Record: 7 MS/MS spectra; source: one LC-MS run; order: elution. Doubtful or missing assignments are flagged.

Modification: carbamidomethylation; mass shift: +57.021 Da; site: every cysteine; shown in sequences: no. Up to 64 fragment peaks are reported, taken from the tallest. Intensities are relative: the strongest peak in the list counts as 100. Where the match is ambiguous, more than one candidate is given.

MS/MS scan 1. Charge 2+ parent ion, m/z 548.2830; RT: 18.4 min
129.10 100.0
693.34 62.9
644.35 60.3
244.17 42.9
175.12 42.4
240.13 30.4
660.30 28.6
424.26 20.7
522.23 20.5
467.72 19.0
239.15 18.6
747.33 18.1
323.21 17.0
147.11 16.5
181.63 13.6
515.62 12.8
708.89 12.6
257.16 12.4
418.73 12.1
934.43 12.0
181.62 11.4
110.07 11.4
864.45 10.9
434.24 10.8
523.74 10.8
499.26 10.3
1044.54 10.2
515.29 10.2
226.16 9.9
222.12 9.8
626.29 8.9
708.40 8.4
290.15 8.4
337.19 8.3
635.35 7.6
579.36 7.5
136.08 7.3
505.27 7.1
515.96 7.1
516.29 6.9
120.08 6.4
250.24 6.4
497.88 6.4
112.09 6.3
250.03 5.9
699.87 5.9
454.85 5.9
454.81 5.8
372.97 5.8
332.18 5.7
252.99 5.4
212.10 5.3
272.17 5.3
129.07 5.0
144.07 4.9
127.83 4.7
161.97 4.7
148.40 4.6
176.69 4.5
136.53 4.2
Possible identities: no peptide assigned
Precursor neutral mass: 1094.551 Da

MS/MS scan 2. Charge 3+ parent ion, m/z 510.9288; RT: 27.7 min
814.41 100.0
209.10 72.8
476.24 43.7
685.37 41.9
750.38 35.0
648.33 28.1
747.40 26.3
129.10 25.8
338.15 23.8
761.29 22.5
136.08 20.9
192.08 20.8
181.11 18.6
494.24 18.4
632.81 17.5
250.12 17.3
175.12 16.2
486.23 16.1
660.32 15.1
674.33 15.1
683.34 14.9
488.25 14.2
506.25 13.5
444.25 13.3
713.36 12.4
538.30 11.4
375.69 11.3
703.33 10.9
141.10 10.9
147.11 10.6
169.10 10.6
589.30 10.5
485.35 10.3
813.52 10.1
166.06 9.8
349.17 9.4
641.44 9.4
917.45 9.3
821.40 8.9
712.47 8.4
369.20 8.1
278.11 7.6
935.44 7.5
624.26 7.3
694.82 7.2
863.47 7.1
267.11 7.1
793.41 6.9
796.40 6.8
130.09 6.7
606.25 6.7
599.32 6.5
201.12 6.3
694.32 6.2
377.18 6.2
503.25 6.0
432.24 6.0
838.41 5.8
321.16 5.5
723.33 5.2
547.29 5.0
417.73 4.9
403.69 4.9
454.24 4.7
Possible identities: no confident match
Precursor neutral mass: 1529.765 Da

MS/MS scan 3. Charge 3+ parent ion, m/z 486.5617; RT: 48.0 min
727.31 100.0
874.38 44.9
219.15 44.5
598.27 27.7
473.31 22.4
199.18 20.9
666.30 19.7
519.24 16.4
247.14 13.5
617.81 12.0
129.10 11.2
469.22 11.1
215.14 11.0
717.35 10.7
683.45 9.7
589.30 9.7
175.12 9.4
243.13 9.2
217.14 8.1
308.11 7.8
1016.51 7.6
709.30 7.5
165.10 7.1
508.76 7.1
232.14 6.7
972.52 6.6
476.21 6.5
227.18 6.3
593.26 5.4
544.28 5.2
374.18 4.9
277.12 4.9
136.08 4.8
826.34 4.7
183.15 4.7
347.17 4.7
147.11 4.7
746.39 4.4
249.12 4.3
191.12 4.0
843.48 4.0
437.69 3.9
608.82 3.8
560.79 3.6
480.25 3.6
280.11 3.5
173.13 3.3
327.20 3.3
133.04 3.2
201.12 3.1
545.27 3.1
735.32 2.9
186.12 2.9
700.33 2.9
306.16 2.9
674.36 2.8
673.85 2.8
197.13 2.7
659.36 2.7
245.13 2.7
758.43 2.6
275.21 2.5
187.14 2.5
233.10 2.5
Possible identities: no confident match
Precursor neutral mass: 1456.663 Da

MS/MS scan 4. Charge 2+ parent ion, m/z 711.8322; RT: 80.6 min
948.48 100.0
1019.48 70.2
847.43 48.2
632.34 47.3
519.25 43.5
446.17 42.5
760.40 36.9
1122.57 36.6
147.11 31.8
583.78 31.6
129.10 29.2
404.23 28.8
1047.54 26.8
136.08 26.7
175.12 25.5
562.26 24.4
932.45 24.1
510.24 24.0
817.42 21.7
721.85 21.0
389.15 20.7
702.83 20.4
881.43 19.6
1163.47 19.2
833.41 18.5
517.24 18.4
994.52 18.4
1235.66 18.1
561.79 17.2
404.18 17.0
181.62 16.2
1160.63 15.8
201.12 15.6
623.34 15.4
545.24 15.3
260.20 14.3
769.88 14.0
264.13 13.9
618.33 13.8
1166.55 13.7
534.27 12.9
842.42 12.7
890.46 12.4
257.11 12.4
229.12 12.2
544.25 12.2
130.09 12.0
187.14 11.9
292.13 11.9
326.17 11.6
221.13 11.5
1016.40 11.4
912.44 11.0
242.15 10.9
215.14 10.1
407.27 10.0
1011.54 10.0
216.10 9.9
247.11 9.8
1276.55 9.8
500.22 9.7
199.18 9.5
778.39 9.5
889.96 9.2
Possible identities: unidentified
Precursor neutral mass: 1421.650 Da

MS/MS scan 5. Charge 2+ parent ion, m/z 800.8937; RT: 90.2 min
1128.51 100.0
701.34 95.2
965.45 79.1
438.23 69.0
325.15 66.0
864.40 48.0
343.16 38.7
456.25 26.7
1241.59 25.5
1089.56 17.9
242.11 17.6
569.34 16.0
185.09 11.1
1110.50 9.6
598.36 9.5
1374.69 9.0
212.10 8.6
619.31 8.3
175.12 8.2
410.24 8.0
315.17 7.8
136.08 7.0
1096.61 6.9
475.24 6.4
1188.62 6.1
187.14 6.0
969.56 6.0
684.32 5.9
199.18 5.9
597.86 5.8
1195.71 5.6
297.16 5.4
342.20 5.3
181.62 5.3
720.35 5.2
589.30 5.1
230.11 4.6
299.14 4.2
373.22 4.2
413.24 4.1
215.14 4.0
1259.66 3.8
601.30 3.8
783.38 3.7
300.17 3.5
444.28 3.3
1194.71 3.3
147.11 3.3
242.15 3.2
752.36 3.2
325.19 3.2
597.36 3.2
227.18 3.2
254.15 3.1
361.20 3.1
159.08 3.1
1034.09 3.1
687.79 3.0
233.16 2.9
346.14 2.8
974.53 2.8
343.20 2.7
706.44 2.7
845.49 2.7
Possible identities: no reliable match
Precursor neutral mass: 1599.773 Da

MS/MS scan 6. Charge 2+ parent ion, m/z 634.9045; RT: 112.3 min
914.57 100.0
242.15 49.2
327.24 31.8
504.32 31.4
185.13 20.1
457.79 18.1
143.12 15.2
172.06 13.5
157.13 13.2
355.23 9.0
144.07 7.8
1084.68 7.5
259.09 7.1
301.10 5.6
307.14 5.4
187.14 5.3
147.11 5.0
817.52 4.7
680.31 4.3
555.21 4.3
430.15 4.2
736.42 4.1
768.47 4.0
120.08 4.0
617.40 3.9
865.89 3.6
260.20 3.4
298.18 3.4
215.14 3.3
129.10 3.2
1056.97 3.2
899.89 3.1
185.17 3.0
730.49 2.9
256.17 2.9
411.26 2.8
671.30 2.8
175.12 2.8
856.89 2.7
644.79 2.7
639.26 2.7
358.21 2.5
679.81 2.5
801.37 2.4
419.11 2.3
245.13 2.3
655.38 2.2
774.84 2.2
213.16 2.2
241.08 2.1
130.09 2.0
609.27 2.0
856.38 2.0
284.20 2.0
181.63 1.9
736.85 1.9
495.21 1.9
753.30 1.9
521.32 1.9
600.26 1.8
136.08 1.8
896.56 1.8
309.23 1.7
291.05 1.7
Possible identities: unidentified
Precursor neutral mass: 1267.794 Da

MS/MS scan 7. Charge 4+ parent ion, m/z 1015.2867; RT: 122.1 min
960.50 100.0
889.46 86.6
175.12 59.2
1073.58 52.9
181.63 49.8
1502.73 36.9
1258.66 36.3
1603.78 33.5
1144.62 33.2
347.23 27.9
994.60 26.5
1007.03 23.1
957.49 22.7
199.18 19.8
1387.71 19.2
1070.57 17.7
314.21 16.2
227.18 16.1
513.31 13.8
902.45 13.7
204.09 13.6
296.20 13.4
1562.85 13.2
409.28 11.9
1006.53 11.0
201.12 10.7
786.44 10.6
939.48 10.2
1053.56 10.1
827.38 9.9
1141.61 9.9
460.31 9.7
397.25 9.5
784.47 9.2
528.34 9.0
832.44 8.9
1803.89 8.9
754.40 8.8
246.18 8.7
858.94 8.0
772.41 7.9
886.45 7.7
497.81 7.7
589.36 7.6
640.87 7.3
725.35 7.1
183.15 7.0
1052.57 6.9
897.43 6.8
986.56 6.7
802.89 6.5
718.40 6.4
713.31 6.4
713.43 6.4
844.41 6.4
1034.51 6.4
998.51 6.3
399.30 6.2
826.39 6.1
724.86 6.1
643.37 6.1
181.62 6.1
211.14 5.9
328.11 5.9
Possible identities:
1. TWQTSASTISASNLIYPIFVTDVPDDIQPIASLPGIAR [0.60]
Precursor neutral mass: 4057.118 Da
Peak labels:
y(1) 175.12
y(10)^2+ 497.81
y(5) 513.31
y(7) 713.43
y(8) 784.47
y(10) 994.60
y(20)-18^2+ 1053.56
y(15) 1562.85
b(17)-18 1803.89
Apparently also in the isolation window: LISLTDENALAGNEELTVK/2 at m/z 1015.54, with b(2) 227.18, y(2) 246.18, b(3) 314.21, y(3) 347.23, y(4) 460.31, b(5) 528.34, y(5) 589.36, b(6) 643.37, y(6) 718.40, b(7) 772.41, y(7) 832.44, b(8) 886.45, y(8) 889.46, b(9) 957.49, y(9) 960.50, b(10) 1070.57, y(10) 1073.58, b(11) 1141.61, y(11) 1144.62, y(12) 1258.66, y(13) 1387.71, y(14) 1502.73, y(15) 1603.78

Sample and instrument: The sample was sourced from Cricetulus griseus. Experimental condition: strain: CHO-K1GS (non-antibody producing); material: cell pellet; medium: CD FortiCHO with 4 mM L-glutamine; treatment: cycloheximide before harvest; dose: 100 µg/ml for 5 min; time: 96 h (exponential phase). Cleaved with trypsin. How were the spectra acquired? On Orbitrap Eclipse, using HCD.